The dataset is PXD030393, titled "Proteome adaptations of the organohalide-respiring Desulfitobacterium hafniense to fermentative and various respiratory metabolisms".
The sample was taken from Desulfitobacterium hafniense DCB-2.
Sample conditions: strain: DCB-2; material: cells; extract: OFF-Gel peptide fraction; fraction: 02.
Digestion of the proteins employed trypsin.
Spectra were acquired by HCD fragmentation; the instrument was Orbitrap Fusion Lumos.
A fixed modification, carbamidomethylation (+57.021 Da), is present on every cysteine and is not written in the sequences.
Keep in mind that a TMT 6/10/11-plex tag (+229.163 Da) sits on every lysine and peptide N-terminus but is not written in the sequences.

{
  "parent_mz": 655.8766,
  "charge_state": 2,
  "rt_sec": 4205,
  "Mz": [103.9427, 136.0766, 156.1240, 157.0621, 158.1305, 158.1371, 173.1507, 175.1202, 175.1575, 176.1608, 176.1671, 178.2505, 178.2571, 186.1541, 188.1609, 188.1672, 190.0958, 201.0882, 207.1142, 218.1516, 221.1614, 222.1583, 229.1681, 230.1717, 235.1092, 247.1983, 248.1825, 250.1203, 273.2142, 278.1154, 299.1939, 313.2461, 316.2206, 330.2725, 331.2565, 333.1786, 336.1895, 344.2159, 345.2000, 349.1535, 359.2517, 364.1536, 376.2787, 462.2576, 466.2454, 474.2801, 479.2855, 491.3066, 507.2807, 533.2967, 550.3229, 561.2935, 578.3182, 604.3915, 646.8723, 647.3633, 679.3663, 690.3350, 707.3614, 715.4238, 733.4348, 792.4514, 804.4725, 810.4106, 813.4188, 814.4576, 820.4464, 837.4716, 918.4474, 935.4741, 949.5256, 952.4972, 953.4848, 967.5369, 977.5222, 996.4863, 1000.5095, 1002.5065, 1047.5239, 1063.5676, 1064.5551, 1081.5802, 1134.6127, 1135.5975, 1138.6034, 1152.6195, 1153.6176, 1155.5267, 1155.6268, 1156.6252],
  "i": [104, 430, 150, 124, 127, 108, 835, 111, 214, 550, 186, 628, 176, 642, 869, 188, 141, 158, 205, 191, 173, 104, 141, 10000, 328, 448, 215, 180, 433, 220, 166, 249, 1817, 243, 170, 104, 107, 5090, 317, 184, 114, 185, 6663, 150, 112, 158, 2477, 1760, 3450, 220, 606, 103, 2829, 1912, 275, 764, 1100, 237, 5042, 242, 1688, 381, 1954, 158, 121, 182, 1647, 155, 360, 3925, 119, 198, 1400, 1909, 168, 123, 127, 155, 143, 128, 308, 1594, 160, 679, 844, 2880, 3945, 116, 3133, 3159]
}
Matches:
1) NYAELDK [0.99]
Mods: only the fixed ones | Elemental formula: C53[13C]8H97N11[15N]2O18 | Calculated mass: 1309.7284 Da | Mass error: +7.8 ppm | Explained intensity: 67% | Backbone bonds with an ion: 6 of 6 | Protein: Mycofactocin maturase MftC (Dhaf_3352, B8G2M0) | Protein's organism: Desulfitobacterium hafniense | Neutral mass: 1309.739 Da
Assignments: Y immonium = 136.0766, internal AE = 201.0882, internal YA-CO = 207.1142, intact tag = 230.1717, internal YA = 235.1092, a1 = 316.2206, b1 = 344.2159, y1-NH3 = 359.2517, internal YAE = 364.1536, y1 = 376.2787, y2-NH3 = 474.2801, a2 = 479.2855, y2 = 491.3066, b2 = 507.2807, a3 = 550.3229, b3-NH3 = 561.2935, b3 = 578.3182, y3 = 604.3915, p-H2O++ = 646.8723, p-NH3++ = 647.3633, a4 = 679.3663, b4-NH3 = 690.3350, b4 = 707.3614, y4-H2O = 715.4238, y4 = 733.4348, a5 = 792.4514, y5 = 804.4725, b5 = 820.4464, b6-NH3 = 918.4474, b6 = 935.4741, y6-H2O = 949.5256, y6 = 967.5369